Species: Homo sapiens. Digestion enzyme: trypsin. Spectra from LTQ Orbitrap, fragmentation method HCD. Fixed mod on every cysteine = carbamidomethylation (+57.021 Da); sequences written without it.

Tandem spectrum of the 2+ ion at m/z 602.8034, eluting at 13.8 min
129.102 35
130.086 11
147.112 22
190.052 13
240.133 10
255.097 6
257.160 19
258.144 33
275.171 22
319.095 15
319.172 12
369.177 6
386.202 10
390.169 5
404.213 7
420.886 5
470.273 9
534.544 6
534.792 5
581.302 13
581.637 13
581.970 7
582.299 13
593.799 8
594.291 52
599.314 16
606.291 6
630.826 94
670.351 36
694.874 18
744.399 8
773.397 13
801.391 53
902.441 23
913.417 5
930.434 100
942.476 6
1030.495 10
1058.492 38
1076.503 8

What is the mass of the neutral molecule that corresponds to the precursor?
Neutral mass = 2 × (m/z − 1.00728) = 1203.592 Da.

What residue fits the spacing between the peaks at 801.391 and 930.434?
Gap of 129.043 observed, consistent with residue mass 129.043 for glutamate (E).

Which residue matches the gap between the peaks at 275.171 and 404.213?
The residue mass of glutamate (E) is 129.043, which matches the gap of 129.042.

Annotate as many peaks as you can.
129.102 y1-18; 130.086 y1-17; 147.112 y1; 257.160 y2-18; 258.144 y2-17; 275.171 y2; 386.202 y3-18; 404.213 y3; 470.273 b4; 581.302 b5-18; 593.799 precursor-18^2; 594.291 precursor-17^2; 599.314 b5; 606.291 y5; 670.351 b6; 773.397 a7; 801.391 b7; 902.441 a8; 930.434 b8; 1030.495 y9-18; 1058.492 b9

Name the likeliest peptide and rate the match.
RALEEAMEQK (confident, 99%)

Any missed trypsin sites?
Missed after R1; count 1.